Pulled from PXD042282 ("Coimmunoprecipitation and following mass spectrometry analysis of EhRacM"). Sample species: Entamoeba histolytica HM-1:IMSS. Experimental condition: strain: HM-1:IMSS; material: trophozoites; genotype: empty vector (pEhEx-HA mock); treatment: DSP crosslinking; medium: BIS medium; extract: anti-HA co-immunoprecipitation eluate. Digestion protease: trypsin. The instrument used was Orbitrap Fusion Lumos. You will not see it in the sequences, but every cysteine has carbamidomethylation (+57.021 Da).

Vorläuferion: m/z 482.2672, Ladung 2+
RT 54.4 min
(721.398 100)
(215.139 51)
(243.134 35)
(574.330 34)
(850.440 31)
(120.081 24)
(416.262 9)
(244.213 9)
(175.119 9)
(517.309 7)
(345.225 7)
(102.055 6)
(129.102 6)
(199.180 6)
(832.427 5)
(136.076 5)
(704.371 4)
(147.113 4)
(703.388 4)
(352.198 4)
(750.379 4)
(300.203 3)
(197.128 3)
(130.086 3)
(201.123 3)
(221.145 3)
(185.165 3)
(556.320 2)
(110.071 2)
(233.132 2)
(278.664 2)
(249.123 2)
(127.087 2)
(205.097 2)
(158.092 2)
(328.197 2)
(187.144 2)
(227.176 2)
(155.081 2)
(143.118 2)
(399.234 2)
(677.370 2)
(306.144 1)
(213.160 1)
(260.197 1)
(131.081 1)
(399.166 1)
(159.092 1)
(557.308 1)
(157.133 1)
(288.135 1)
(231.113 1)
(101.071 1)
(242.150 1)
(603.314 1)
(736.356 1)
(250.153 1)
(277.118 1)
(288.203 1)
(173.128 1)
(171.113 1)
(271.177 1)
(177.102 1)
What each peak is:
mz,ion
102.06,immonium E
120.08,immonium F
143.12,GL-CO internal
158.09,y_1-NH3+
171.11,GL internal
175.12,y_1+
177.10,FG-CO internal
205.10,FG internal
215.14,a_2+
242.15,AGL internal
243.13,b_2+
249.12,EF-CO internal
250.15,y_5-H2O++
271.18,y_2-NH3+
277.12,EF internal
278.66,y_6-H2O++
288.14,FGT-H2O internal
288.20,y_2+
306.14,FGT internal
328.20,y_3-NH3+
345.23,y_3+
352.20,y_7-H2O++
399.23,y_4-NH3+
416.26,y_4+
517.31,y_5+
556.32,y_6-H2O+
557.31,y_6-NH3+
574.33,y_6+
703.39,y_7-H2O+
704.37,y_7-NH3+
721.40,y_7+
832.43,y_8-H2O+
850.44,y_8+
Best match: IEFGTAGLR (prob. 99%)
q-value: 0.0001
Observed mass: 962.520 Da